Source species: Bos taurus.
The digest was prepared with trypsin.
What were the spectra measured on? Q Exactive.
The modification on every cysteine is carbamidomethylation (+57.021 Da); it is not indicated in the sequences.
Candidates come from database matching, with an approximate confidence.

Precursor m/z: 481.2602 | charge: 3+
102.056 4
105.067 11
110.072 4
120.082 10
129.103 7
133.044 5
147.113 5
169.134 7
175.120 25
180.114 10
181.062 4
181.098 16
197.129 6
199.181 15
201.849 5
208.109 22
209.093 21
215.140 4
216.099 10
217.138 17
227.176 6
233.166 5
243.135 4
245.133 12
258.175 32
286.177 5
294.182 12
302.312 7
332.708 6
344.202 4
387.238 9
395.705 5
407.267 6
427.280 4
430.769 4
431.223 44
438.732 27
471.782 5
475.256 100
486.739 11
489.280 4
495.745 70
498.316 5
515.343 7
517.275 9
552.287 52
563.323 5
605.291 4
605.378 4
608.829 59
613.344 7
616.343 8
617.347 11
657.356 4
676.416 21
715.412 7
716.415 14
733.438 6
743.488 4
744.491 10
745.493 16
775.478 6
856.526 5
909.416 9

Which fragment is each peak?
102.056 is imm E, 133.044 is imm C(cam), 175.120 is y1, 199.181 is int(LL-CO), 208.109 is b2-H2O, 209.093 is b2-NH3, 215.140 is int(LE-CO), 227.176 is int(LL), 243.135 is int(LE), 258.175 is y4^2, 395.705 is y6^2, 427.280 is y3-NH3, 431.223 is y7^2, 475.256 is p-H2O^3, 486.739 is y8-H2O^2, 495.745 is y8^2, 498.316 is y4-NH3, 515.343 is y4, 552.287 is y9^2, 563.323 is b5-H2O, 608.829 is y10^2, 613.344 is y5-NH3, 657.356 is y11^2, 909.416 is b8-H2O

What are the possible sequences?
QPLLEACDALRR
Reliability: almost certain

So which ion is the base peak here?
What appears at m/z 475.256 is p-H2O^3, namely the whole peptide after loss of water.

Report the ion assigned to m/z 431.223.
Identity of m/z 431.223: y7^2 - the last 7 residues (ACDALRR), charge 2+.

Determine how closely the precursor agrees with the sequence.
The deviation from the calculated m/z of 481.2575 is +5.6 ppm.

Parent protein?
Cysteine--tRNA ligase, mitochondrial (CARS2, Q2KIF8), residues 512 to 523.